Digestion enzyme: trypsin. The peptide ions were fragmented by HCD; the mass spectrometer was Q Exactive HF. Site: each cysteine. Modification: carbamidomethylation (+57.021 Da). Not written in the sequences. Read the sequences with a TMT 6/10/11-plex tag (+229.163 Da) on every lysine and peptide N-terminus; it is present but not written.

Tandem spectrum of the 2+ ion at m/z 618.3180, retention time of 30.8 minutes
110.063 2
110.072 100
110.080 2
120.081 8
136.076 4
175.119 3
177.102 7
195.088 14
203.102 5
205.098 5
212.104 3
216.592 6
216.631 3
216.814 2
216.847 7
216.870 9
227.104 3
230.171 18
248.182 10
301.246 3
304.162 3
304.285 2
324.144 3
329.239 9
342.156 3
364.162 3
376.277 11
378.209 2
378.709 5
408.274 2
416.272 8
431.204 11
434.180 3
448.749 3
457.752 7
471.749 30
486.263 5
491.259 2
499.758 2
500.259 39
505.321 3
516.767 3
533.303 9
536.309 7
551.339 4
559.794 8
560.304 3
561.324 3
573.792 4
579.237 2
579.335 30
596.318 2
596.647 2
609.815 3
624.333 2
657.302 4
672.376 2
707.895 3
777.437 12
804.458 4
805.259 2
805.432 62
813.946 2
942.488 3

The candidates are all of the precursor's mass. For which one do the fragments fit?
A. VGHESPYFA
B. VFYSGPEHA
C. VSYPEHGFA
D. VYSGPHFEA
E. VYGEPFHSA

Option C, VSYPEHGFA. A count of matched b and y ions gives 3 for A, 3 for B, 10 for C, 4 for D and 2 for E.

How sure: very strong, 99%
Assignments:
H immonium 110.072
F immonium 120.081
Y immonium 136.076
GF-CO internal 177.102
HG internal 195.088
GF internal 205.098
PE internal 227.104
intact tag 230.171
a1 301.246
b1 329.239
HGF internal 342.156
PEH internal 364.162
b2 416.272
y4 431.204
b6(2+) 471.749
b7-H2O(2+) 491.259
b7(2+) 500.259
a3 551.339
b3-H2O 561.324
b8(2+) 573.792
b3 579.335
y6 657.302
a5 777.437
b5 805.432
b6 942.488